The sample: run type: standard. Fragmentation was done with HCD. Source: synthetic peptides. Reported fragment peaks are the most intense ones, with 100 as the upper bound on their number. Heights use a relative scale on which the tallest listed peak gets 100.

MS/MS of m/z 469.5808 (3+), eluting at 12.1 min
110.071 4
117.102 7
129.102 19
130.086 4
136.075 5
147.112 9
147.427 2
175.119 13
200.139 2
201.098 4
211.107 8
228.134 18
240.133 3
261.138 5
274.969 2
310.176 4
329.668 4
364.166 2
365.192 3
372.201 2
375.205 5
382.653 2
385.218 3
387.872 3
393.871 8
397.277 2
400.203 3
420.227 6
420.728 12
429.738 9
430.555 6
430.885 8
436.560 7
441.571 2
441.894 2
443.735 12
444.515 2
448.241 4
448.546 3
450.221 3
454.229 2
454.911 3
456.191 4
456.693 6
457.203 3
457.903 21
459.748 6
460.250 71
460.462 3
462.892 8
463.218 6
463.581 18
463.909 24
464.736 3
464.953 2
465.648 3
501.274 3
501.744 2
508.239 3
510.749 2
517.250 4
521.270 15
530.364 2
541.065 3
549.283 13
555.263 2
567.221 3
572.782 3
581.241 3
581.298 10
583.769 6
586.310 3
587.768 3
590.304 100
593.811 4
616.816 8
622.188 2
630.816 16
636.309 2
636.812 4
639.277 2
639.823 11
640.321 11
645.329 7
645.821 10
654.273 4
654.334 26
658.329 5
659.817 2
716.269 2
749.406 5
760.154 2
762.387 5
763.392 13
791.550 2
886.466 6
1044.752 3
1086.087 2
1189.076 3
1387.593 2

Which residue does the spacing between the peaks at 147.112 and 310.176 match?
Taking the difference yields 163.064, in agreement with tyrosine (Y), residue mass 163.063.

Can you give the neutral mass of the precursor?
1405.721 Da. Working: subtract the proton mass 1.00728 from the m/z, then multiply by 3.

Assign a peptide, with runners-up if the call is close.
VQHLRDHPNYK (99%)

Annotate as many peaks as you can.
m/z 110.071: H immonium
m/z 129.102: y1-H2O+
m/z 130.086: y1-NH3+
m/z 136.075: Y immonium
m/z 147.112: y1+
m/z 200.139: a2+
m/z 211.107: b2-NH3+
m/z 228.134: b2+
m/z 261.138: y4++
m/z 310.176: y2+
m/z 329.668: y5++
m/z 365.192: b3+
m/z 375.205: b6++
m/z 385.218: int(LRD)
m/z 393.871: y9+++
m/z 436.560: y10+++
m/z 443.735: b7++
m/z 463.581: precursor-H2O+++
m/z 463.909: precursor-NH3+++
m/z 521.270: y4+
m/z 549.283: b9++
m/z 581.298: y9-H2O++
m/z 590.304: y9++
m/z 630.816: b10++
m/z 645.329: y10-H2O++
m/z 645.821: y10-NH3++
m/z 654.334: y10++
m/z 658.329: y5+
m/z 749.406: b6+
m/z 886.466: b7+